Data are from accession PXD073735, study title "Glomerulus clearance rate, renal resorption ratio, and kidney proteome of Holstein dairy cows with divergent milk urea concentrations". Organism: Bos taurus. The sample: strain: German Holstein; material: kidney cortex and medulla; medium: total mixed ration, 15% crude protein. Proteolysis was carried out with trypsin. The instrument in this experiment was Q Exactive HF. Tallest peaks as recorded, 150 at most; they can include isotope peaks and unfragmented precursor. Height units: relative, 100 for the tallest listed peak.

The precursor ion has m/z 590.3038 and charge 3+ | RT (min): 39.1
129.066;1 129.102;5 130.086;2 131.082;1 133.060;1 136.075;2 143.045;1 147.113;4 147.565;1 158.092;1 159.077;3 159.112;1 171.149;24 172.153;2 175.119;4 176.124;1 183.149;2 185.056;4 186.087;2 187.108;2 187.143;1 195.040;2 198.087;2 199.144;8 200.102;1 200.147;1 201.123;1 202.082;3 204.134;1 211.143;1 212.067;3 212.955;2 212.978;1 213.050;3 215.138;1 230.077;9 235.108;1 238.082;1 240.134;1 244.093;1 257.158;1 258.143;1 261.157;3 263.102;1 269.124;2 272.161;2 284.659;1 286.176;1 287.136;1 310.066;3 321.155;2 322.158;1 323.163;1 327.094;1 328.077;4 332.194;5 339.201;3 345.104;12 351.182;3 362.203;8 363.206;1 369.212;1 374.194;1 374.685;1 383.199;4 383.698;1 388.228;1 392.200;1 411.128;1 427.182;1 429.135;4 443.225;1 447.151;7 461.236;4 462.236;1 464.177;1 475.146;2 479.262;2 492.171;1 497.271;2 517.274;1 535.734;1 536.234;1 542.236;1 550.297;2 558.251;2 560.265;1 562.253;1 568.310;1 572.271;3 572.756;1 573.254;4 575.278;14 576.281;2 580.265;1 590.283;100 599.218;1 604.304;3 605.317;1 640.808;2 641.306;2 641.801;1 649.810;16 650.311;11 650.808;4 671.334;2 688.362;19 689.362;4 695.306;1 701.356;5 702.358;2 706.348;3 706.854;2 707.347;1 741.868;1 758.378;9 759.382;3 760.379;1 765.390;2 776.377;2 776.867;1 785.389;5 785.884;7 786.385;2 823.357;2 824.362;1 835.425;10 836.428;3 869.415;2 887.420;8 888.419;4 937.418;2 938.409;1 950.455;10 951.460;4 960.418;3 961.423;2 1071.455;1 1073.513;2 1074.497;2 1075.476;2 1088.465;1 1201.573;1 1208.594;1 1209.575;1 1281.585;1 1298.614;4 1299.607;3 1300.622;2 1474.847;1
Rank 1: QGTPLAQSVEGPSENVR
Estimated confidence: highly likely
Theoretical neutral mass: 1767.8751 Da
Cleavages seen: 12 of 16
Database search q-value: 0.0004
Source protein: Cytochrome b-c1 complex subunit 1, mitochondrial (UQCRC1, P31800)
Species: Bos taurus
Observed mass: 1767.890 Da
Termini: one end was not made by the enzyme
Fragment annotation:
m/z 158.092: a2
m/z 175.119: y1
m/z 176.124: y1 13C
m/z 186.087: b2
m/z 257.158: y2-NH3
m/z 269.124: b3-H2O
m/z 287.136: b3
m/z 351.182: y6^2
m/z 388.228: y3
m/z 479.262: b5-H2O
m/z 497.271: b5
m/z 517.274: y4
m/z 550.297: b6-H2O
m/z 568.310: b6
m/z 604.304: y5
m/z 701.356: y6
m/z 702.358: y6 13C
m/z 758.378: y7
m/z 759.382: y7 13C
m/z 760.379: y7 13C2
m/z 765.390: b8-H2O
m/z 869.415: y8-H2O
m/z 887.420: y8
m/z 888.419: y8 13C
m/z 1073.513: y10
m/z 1201.573: y11